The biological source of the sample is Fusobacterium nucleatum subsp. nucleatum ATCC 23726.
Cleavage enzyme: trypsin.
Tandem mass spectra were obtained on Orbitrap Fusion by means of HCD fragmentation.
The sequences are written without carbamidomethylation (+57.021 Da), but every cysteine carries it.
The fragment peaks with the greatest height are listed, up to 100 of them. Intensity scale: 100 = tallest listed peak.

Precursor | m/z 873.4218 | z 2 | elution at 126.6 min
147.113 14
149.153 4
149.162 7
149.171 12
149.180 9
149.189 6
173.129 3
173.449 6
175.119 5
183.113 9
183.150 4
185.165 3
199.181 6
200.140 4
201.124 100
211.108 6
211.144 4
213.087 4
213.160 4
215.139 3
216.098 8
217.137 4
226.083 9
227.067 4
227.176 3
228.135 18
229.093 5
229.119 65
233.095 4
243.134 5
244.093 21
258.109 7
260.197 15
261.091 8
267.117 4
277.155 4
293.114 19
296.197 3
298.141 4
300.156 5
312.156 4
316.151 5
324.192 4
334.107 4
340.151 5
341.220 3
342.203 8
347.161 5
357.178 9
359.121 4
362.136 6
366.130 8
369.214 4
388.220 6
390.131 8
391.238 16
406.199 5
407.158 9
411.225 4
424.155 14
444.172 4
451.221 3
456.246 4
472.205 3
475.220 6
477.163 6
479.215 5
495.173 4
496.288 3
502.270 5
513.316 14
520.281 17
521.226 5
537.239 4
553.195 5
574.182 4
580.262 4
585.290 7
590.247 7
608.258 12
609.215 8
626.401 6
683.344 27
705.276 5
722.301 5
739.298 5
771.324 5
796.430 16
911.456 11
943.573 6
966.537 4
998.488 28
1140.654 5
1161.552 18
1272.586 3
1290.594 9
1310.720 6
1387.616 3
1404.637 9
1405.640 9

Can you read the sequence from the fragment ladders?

The precursor m/z of 873.4218 at charge 2+ translates to a neutral mass of 1744.829 Da.

y ions in order from the C-terminus, measured from water plus a proton (19.018):
y1 147.113: +128.095 = K
y2 260.197: +113.084 = L/I
y3 391.238: +131.041 = M
y4 520.281: +129.043 = E
y5 683.344: +163.063 = Y
y6 796.430: +113.086 = L/I
y7 911.456: +115.026 = D
y8 998.488: +87.032 = S
y9 1161.552: +163.064 = Y
y10 1290.594: +129.042 = E
y11 1404.637: +114.043 = N
Subtract the last y ion from the whole peptide (MH+): 341.20 = residues not identified by this step

b series, read from the N-terminus, starting from a proton (1.007):
b2 229.119: +228.112 = possibly D + L/I, or E + V, or M + P
b3 342.203: +113.084 = L/I
b4 456.246: +114.043 = N
b5 585.290: +129.044 = E

These steps get as far as {228.112}LNEYSDLYEMLK, leaving the gaps open. I and L are not distinguished.

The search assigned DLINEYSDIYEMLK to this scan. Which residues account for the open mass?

228.112 = DL (calculated 228.111)
Its calculated mass is 1744.823 Da, and the precursor gives 1744.829.

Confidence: 0.99
Assignments:
- 147.113: y1
- 199.181: int. LI-CO
- 200.140: int. IN-CO
- 201.124: a2
- 211.108: b2-H2O
- 216.098: int. NE-CO
- 226.083: int. NE-H2O
- 227.176: int. LI
- 228.135: int. IN
- 229.119: b2
- 233.095: int. EM-CO
- 244.093: int. NE
- 260.197: y2
- 261.091: int. EM
- 277.155: int. IY
- 293.114: int. EY
- 298.141: int. SDI-H2O
- 316.151: int. SDI
- 324.192: b3-H2O
- 341.220: int. LIN
- 342.203: b3
- 357.178: int. INE
- 366.130: int. YSD
- 391.238: y3
- 406.199: int. IYE
- 407.158: int. NEY
- 424.155: int. YEM
- 456.246: b4
- 479.215: int. YSDI
- 495.173: int. EYSD
- 502.270: y4-H2O
- 520.281: y4
- 521.226: int. DIYE
- 537.239: int. IYEM
- 585.290: b5
- 683.344: y5
- 796.430: y6
- 911.456: y7
- 998.488: y8
- 1161.552: y9
- 1272.586: y10-H2O
- 1290.594: y10
- 1387.616: y11-NH3
- 1404.637: y11
- 1405.640: y11 M+1